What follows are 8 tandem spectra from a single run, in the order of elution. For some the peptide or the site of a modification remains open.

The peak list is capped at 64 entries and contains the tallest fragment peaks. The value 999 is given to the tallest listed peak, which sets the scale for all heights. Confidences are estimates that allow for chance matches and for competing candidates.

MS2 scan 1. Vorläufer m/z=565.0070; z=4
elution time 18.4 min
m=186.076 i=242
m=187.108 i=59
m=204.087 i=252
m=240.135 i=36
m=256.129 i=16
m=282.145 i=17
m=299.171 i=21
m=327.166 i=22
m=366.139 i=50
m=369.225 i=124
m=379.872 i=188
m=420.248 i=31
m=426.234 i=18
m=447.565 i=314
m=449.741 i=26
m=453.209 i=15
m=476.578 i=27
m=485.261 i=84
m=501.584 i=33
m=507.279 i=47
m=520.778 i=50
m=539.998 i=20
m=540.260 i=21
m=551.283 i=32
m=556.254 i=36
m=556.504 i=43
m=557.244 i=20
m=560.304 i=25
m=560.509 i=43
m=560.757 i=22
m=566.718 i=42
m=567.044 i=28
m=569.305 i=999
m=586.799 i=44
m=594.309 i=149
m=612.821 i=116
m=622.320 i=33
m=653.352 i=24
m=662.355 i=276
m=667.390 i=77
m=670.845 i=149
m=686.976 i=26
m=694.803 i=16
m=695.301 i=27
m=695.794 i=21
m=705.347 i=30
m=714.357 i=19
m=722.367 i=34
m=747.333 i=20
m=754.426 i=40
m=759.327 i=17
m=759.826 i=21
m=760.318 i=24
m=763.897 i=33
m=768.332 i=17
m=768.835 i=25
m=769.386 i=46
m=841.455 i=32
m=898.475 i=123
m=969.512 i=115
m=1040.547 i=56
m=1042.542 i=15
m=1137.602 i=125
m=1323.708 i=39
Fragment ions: 420.248 -> y4, 507.279 -> y5, 594.309 -> y6, 722.367 -> y7, 299.171 -> b3, 768.332 -> b13++, 705.347 -> y7-NH3, 768.835 -> y14-H2O++, 282.145 -> b3-NH3, 557.244 -> b5-H2O, 694.803 -> b12-H2O++, 695.301 -> b12-NH3++, 759.327 -> b13-H2O++, 759.826 -> b13-NH3++, 560.509 -> precursor-H2O++++, 560.757 -> precursor-NH3++++
Top candidate: QAVEM[+15.9949]KN[+0.9840]DKSEEEQSSSSVK
Confidence in the match: 70%
Alternatives: Q[+0.9840]AVEM[+15.9949]KNDKSEEEQSSSSVK 5%
The doubt is over which residue is modified.

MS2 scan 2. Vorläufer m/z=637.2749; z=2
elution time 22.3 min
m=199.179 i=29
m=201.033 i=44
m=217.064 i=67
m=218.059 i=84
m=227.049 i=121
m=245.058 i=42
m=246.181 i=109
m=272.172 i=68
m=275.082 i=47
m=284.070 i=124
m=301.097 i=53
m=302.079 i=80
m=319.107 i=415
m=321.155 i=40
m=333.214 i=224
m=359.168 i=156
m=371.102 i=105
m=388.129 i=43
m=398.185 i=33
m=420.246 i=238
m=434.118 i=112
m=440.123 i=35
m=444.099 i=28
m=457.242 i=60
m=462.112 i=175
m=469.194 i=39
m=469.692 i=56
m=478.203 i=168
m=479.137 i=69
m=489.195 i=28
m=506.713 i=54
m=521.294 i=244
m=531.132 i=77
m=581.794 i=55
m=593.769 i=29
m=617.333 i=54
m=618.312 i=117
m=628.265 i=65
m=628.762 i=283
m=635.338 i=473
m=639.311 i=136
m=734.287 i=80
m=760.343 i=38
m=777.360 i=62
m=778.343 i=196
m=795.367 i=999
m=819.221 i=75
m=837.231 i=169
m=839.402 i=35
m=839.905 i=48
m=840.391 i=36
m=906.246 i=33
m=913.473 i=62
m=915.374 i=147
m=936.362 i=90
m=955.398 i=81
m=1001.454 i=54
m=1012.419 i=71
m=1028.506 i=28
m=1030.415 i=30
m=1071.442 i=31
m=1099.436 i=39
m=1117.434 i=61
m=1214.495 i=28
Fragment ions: 915.374 -> y7, 1030.415 -> y8, 1117.434 -> y9, 359.168 -> b3, 734.287 -> b7, 936.362 -> b8, 1099.436 -> b9, 321.155 -> y2-NH3, 628.265 -> precursor-H2O++, 628.762 -> precursor-NH3++
Top candidate: RSDGSC[+57.0215]AW[+15.9949]YR
Confidence in the match: 40%
Alternatives: -

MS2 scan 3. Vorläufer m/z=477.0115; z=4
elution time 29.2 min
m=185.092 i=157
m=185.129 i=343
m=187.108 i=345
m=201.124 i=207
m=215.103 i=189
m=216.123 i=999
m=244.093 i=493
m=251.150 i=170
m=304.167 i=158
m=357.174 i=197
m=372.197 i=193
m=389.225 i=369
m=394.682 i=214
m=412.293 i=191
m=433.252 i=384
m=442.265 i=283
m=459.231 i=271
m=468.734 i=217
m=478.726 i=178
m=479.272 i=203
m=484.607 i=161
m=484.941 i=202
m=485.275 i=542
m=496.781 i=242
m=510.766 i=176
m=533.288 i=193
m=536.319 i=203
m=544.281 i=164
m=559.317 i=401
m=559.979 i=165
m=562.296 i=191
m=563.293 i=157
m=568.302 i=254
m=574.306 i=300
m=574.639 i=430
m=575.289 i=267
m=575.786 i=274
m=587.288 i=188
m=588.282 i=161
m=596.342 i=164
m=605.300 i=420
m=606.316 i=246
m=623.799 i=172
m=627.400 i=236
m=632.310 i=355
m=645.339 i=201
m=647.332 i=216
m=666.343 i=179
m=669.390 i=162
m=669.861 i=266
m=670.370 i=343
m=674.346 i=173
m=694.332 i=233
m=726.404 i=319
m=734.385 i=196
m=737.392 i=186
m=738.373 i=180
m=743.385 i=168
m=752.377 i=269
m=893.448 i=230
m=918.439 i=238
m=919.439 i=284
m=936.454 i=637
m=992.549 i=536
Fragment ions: 389.225 -> y3, 605.300 -> y5, 752.377 -> y6, 936.454 -> y8, 468.734 -> y8++, 574.306 -> y15+++, 185.129 -> b2, 412.293 -> b4, 669.390 -> b6, 372.197 -> y3-NH3, 459.231 -> y4-NH3, 587.288 -> y5-H2O, 588.282 -> y5-NH3, 918.439 -> y8-H2O, 919.439 -> y8-NH3, 674.346 -> y12-NH3++, 738.373 -> y13-H2O++, 485.275 -> int. KVEQ, 574.639 -> y15+++ isotope
Top candidate: AIKVEQATKPSFESGR[+0.9840]R
Confidence in the match: 35%
Alternatives: -

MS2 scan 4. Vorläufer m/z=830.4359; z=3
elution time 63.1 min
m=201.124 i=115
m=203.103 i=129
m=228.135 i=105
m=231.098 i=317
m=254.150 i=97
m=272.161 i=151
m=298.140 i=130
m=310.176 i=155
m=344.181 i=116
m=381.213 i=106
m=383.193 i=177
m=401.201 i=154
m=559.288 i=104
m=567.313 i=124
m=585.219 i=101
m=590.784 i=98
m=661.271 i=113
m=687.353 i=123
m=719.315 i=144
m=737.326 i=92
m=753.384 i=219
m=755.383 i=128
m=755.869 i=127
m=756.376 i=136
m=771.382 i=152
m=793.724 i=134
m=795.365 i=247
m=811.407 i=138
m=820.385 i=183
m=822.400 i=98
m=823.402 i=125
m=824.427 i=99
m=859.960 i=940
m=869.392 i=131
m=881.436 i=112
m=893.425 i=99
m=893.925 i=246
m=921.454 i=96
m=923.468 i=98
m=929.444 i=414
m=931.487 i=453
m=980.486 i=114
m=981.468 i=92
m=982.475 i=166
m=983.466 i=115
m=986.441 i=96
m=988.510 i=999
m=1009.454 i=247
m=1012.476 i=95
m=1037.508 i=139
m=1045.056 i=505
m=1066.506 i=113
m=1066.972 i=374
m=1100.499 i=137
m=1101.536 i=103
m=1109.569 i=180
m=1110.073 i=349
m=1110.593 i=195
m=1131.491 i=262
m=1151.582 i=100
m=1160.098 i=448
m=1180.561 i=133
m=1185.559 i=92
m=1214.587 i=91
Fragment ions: 310.176 -> y2, 381.213 -> y3, 567.313 -> y5, 859.960 -> y15++, 931.487 -> y16++, 988.510 -> y17++, 1045.056 -> y18++, 1109.569 -> y19++, 1160.098 -> y20++, 272.161 -> b3, 401.201 -> b4, 771.382 -> b7, 1151.582 -> y20-NH3++, 254.150 -> b3-H2O, 383.193 -> b4-H2O, 753.384 -> b7-H2O, 824.427 -> precursor-H2O+++, 201.124 -> int. VT, 203.103 -> int. TE-CO, 228.135 -> int. LN, 231.098 -> int. TE, 344.181 -> int. TEL, 1110.073 -> y19++ isotope
Top candidate: AVTELNE[+14.0157]PLSNEDRNLLSVAYK
Confidence in the match: 40%
Alternatives: -

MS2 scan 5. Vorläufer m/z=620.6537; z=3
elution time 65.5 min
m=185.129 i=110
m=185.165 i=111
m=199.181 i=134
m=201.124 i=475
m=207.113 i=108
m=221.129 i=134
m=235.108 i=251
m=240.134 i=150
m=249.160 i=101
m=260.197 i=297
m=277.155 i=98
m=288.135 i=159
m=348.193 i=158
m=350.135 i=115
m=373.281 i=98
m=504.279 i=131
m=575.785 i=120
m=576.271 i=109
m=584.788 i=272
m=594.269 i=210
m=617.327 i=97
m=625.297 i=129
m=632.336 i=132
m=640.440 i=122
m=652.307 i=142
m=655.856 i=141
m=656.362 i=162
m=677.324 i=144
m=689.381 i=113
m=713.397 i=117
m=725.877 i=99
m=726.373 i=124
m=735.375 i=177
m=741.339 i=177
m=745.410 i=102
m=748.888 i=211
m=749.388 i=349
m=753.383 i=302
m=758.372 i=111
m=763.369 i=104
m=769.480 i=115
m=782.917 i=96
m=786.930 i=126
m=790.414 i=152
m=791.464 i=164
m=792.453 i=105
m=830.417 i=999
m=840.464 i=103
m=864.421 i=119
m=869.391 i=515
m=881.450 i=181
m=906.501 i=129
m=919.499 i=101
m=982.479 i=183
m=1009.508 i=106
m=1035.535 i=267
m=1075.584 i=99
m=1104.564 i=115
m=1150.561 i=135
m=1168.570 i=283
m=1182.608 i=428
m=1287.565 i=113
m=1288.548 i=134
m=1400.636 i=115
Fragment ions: no ion series assigned
Top candidate: no reliable match

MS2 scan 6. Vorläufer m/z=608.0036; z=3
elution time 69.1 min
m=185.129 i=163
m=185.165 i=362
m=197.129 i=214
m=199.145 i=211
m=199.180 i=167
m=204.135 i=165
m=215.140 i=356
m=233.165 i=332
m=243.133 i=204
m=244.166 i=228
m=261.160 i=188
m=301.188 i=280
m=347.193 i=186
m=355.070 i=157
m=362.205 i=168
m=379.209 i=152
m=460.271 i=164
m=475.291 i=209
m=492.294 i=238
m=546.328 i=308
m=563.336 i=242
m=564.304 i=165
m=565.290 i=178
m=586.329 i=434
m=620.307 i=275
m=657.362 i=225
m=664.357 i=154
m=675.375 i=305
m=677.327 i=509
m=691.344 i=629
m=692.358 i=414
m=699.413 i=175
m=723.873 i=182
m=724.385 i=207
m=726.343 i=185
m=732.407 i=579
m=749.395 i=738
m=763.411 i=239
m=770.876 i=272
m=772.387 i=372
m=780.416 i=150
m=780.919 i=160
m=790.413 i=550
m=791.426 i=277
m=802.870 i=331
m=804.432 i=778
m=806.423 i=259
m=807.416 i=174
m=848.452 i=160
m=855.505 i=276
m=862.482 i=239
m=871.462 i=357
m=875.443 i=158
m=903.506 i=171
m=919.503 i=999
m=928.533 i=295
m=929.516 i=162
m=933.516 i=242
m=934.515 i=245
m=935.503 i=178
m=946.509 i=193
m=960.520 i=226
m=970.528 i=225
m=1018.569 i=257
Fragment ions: 347.193 -> y3, 460.271 -> y4, 620.307 -> y5, 691.344 -> y6, 804.432 -> y7, 903.506 -> y8, 960.520 -> y9, 379.209 -> b4, 492.294 -> b5, 563.336 -> b6, 749.395 -> b8, 862.482 -> b9, 919.503 -> b10, 1018.569 -> b11
Top candidate: VAHALAEGLGVIAC[+57.0215]IGE[+14.0157]K
Confidence in the match: 85%
Alternatives: -
Molecular formula: C80H136N22O24S | Theoretical neutral mass: 1820.9819 Da | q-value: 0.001 | Protein's organism: Homo sapiens

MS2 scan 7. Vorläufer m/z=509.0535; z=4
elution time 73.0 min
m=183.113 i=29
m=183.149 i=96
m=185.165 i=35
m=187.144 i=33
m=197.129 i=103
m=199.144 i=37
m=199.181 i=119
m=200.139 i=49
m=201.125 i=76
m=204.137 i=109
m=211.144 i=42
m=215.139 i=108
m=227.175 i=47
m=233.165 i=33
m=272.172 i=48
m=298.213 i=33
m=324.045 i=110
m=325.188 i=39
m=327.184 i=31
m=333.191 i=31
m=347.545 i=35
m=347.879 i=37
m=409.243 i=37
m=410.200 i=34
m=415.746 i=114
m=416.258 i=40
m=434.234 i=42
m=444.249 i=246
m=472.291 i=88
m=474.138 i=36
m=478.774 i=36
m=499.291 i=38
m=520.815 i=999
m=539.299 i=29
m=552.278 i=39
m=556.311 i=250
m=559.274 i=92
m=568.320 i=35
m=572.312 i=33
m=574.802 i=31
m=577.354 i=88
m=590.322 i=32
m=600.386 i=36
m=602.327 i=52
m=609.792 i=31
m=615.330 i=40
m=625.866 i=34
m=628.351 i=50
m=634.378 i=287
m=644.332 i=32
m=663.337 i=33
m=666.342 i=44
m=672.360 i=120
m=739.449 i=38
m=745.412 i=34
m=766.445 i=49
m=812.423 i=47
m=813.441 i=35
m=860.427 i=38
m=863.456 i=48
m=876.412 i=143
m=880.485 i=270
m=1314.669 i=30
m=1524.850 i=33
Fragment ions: 415.746 -> y7++, 472.291 -> y8++, 520.815 -> y9++, 347.545 -> y9+++, 577.354 -> y10++, 634.378 -> y11++, 739.449 -> y13++, 499.291 -> b5, 556.311 -> b6, 327.184 -> b7++, 766.445 -> b8, 880.485 -> b9, 628.351 -> y5-H2O, 625.866 -> y11-NH3++, 863.456 -> b9-NH3, 183.113 -> int. VT-H2O, 183.149 -> int. PL-CO, 199.181 -> int. LL-CO, 201.125 -> int. VT, 211.144 -> int. PL, 227.175 -> int. LL, 298.213 -> int. LLA, 325.188 -> int. PLN, 347.879 -> y9+++ isotope
Top candidate: KE[+14.0157]GGLGPLNIPLLADVTRR
Confidence in the match: 35%
Alternatives: -

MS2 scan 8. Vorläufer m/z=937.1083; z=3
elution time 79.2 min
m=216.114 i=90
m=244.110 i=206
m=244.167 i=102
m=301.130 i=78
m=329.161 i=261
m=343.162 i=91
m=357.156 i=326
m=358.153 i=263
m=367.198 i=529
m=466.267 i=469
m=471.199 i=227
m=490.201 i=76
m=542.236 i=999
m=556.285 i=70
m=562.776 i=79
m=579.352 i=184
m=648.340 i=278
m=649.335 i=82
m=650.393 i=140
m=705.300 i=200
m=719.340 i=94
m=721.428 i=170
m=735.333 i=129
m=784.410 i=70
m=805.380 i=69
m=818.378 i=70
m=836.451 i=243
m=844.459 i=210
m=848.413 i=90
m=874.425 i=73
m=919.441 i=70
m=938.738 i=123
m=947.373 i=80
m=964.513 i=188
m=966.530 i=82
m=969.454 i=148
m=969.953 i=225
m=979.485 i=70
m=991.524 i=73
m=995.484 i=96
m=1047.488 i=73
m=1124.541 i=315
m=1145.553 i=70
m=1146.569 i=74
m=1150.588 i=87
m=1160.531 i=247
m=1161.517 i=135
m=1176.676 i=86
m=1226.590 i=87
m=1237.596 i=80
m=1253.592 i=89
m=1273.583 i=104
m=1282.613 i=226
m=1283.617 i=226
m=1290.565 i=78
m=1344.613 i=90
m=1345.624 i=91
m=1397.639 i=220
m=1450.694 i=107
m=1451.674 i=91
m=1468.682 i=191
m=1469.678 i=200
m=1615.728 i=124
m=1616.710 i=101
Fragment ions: no ion series assigned
Top candidate: no reliable match

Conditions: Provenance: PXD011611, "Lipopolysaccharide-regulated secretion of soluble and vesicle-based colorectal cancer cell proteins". Taxon: Homo sapiens. Conditioned medium collected after 18 h ± LPS, concentrated, ultracentrifuged into EV pellet and soluble fraction; SDS-PAGE, lanes cut in 3 slices, in-gel trypsin digestion; nanoLC C18 60 min gradient, Q Exactive top-10 HCD DDA. Experimental condition: health: colorectal cancer. Cleavage enzyme: trypsin. The spectra come from Q Exactive, and fragmentation was by HCD.